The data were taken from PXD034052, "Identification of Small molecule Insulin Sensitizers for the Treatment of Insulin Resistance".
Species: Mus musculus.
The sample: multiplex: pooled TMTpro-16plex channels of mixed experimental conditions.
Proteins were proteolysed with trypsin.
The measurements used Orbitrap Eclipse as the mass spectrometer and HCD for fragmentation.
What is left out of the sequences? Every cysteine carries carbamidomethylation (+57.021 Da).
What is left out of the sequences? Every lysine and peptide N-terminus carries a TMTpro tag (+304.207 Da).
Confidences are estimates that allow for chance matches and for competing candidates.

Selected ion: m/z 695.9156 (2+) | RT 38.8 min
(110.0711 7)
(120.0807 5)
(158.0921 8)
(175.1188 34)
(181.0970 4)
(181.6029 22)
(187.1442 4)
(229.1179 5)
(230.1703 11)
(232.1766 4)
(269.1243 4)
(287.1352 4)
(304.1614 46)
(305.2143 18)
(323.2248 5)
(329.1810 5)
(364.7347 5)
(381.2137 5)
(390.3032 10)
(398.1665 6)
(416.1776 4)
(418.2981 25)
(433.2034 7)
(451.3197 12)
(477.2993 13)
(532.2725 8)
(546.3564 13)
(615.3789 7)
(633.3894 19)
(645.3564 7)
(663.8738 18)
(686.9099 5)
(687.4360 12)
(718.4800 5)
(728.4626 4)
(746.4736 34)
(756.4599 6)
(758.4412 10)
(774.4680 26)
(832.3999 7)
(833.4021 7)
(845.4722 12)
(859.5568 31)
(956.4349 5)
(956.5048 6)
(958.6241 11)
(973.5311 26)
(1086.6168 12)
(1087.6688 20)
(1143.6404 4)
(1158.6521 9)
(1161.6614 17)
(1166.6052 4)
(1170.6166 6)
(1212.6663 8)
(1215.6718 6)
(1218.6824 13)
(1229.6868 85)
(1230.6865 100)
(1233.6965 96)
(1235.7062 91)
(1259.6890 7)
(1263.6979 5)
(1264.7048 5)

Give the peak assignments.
[(304.1614, "y2"), (175.1188, "y1"), (746.4736, "b4"), (859.5568, "b5"), (973.5311, "y8"), (418.2981, "b1"), (1087.6688, "b7"), (633.3894, "b3"), (305.2143, "intact tag"), (546.3564, "b2"), (845.4722, "y7"), (958.6241, "b6"), (390.3032, "a1"), (758.4412, "y6"), (532.2725, "y4"), (158.0921, "y1-NH3"), (433.2034, "y3"), (645.3564, "y5"), (615.3789, "b3-H2O"), (956.5048, "y8-NH3"), (686.9099, "prec-H2O(2+)"), (329.1810, "int QSL"), (718.4800, "a4"), (287.1352, "y2-NH3"), (416.1776, "y3-NH3"), (728.4626, "b4-H2O")]

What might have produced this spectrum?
{"LQSLLVEER": "99%"}

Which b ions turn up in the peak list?
b1, b2, b3, b4, b5, b6 and b7.